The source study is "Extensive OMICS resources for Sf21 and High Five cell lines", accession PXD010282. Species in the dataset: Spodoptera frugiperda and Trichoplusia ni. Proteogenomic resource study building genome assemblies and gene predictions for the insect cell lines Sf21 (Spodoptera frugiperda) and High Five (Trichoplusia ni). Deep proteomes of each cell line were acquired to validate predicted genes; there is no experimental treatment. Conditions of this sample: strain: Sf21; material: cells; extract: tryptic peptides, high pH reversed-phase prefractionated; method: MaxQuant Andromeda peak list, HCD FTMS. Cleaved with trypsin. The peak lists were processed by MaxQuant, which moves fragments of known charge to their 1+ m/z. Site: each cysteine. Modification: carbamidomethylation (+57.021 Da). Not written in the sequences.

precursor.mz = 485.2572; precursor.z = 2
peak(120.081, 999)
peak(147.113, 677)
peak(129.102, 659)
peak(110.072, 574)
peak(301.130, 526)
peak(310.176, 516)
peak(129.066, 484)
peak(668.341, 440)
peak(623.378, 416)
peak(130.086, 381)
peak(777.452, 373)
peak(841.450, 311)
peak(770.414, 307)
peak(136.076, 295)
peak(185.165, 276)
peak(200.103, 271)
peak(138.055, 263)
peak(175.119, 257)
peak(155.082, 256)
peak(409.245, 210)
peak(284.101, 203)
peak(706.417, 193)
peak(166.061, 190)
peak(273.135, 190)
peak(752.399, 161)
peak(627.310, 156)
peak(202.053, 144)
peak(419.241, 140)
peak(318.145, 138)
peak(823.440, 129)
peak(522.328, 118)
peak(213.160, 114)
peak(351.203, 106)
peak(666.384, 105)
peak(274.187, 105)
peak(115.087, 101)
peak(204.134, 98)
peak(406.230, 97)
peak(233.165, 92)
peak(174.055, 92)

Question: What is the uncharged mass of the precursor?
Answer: Subtract 1.00728 from the m/z and multiply the result by 2: 968.500 Da.

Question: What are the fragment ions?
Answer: 147.113 [y1+]; 310.176 [y2+]; 409.245 [y3+]; 522.328 [y4+]; 623.378 [y5+]; 770.414 [y6+]; 841.450 [y7+]; 129.066 [b2+]; 200.103 [b3+]; 129.102 [y1-H2O+]; 130.086 [y1-NH3+]; 706.417 [y6-CH4SO+]; 752.399 [y6-H2O+]; 777.452 [y7-CH4SO+]; 823.440 [y7-H2O+]; 136.076 [imm(Y)]

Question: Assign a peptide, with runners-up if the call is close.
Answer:
* GAAM[Oxidation]TLVYK: 0.99

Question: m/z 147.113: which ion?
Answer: The ion y1+ accounts for m/z 147.113: the last residue (K), charge 1+.

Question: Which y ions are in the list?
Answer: y1, y2, y3, y4, y5, y6 and y7.